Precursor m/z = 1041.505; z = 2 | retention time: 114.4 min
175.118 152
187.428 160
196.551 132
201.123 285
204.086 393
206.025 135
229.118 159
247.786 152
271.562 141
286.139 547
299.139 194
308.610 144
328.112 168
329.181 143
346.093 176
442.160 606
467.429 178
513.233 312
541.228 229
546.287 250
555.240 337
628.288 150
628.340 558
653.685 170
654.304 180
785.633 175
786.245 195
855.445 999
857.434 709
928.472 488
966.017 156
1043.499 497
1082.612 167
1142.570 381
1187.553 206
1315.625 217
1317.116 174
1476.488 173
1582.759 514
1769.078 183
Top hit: YYDVIIQSLDEDPAAQNK, 0.90
Mods: none
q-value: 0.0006
Protein match: Plexin b2a, tandem duplicate 1 (PLXNB2, A0A671Y1Q8)
Position in protein: 1830-1847
Order not shown by the fragments: Y1-D3, I5-Q7, S8-D12, P13-K18
Annotated peaks: 299.139 -> a2 | 442.160 -> b3 | 513.233 -> a4 | 541.228 -> b4 | 628.340 -> y6 | 1187.553 -> y11
Likely co-fragmented peptide: DLGVNPDDLVDAPDVAQEAK/2 at m/z 1041.01, with 229.118 -> b2 | 286.139 -> b3 | 546.287 -> y5 | 857.434 -> y8 | 928.472 -> y9 | 1043.499 -> y10 | 1142.570 -> y11 | 1582.759 -> y15

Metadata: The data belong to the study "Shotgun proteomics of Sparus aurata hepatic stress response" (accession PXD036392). Sample organism: Sparus aurata. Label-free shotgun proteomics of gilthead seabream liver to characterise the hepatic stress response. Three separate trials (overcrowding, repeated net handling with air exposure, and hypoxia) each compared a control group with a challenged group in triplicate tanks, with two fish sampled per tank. Sample details: material: liver; trial: overcrowding; time: 54 days. Enzyme used for proteolysis: trypsin. What were the spectra measured on? Q Exactive.